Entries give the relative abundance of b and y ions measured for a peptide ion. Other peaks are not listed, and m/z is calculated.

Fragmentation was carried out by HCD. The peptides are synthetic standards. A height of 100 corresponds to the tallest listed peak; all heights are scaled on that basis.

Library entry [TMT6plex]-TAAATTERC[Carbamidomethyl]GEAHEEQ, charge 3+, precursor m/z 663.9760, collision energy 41
875.467[3] b7
857.904[1] b14++
793.383[7] b13++
746.425[2] b6
724.854[68] b12++
689.335[100] b11++
645.377[5] b5
624.814[5] b10++
544.329[11] b4
542.221[2] y4
516.288[5] b8++
473.292[11] b3
402.255[6] b2
331.218[7] b1
276.119[1] y2
147.076[16] y1

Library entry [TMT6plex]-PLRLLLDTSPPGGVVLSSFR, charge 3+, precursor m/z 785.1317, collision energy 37
1303.700[17] y13
1238.767[17] b9
1202.653[9] y12
1115.621[37] y11
1050.687[17] b7
1018.568[80] y10
921.515[26] y9
873.030[6] b15++
864.494[11] y8
823.496[14] b14++
807.472[6] y7
773.961[14] b13++
745.451[6] b12++
708.404[23] y6
668.414[9] b10++
619.887[43] b9++
609.336[17] y5
576.371[23] b8++
558.314[91] y11++
525.847[100] b7++
509.788[29] y10++
496.251[11] y4
468.334[6] b6++
411.792[9] b5++
298.708[6] b3++
175.119[20] y1

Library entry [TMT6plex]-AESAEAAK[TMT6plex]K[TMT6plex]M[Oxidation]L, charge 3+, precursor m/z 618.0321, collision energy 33
859.436[17] b7
788.399[17] b6
776.444[17] y10++
717.362[74] b5
711.923[39] y9++
668.407[9] y8++
636.395[35] y3
632.889[13] y7++
608.851[78] b8++
588.319[26] b4
568.367[100] y6++
532.849[22] y5++
517.282[17] b3
497.330[17] y4++
430.250[70] b2
301.207[48] b1

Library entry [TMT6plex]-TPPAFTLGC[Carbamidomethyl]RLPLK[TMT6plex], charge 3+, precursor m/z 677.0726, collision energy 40
1653.935[1] b13
1601.940[9] y12
1540.851[5] b12
1504.887[3] y11
1443.798[3] b11
1433.850[4] y10
1286.782[6] y9
1185.734[6] y8
1174.613[1] b9
1072.650[8] y7
1015.628[3] y6
1014.582[4] b8
957.561[3] b7
850.000[100] y13++
844.477[9] b6
827.471[4] b13++
801.474[52] y12++
770.929[3] b12++
752.947[12] y11++
743.429[10] b5
722.403[2] b11++
717.429[10] y10++
699.497[16] y4
665.861[8] b10++
643.894[7] y9++
596.361[17] b4
593.371[5] y8++
586.413[58] y3
536.829[4] y7++
489.360[10] y2
376.276[36] y1
331.218[65] b1
293.710[4] y3++